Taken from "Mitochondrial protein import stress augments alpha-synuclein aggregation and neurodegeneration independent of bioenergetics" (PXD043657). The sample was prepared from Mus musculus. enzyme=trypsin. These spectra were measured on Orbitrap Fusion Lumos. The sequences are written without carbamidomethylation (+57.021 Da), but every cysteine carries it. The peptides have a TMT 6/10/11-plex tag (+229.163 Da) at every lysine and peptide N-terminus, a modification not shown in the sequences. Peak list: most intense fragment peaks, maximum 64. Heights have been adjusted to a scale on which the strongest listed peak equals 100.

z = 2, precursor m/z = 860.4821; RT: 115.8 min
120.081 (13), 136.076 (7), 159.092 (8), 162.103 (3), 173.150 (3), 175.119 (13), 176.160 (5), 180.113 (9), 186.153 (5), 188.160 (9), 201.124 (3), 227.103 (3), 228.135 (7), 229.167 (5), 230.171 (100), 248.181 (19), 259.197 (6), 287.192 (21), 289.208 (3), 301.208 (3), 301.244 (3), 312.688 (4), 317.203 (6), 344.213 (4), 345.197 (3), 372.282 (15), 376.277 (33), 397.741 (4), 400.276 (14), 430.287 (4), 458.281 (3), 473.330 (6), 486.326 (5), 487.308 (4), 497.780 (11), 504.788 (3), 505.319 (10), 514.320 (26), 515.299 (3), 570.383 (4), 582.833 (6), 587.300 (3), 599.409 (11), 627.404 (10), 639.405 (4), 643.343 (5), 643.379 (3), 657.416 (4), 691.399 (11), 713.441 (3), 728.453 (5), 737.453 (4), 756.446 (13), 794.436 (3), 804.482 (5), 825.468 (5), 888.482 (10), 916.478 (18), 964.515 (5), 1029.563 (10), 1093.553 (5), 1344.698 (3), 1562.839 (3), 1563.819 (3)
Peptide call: GLNLECLWEK
Conf.: very high
Modified residues: only the fixed ones
Calculated monoisotopic mass: 1718.9431 Da
Cleavages seen: 9 of 9
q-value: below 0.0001
Protein match: Serine/threonine-protein kinase LMTK3 (Lmtk3, Q5XJV6)
Taxon: Mus musculus
Order not shown by the fragments: none
Interpreted peaks: [(230.17, "cleaved tag"), (376.28, "y_1"), (514.32, "b_3"), (287.19, "b_1"), (916.48, "b_6"), (372.28, "a_2"), (400.28, "b_2"), (756.45, "b_5"), (691.40, "y_3"), (599.41, "a_4"), (505.32, "y_2"), (627.40, "b_4"), (1029.56, "b_7"), (888.48, "a_6"), (159.09, "imm W"), (259.20, "a_1"), (728.45, "a_5"), (1093.55, "y_6"), (804.48, "y_4"), (486.33, "a_3"), (964.52, "y_5"), (487.31, "y_2-H2O")]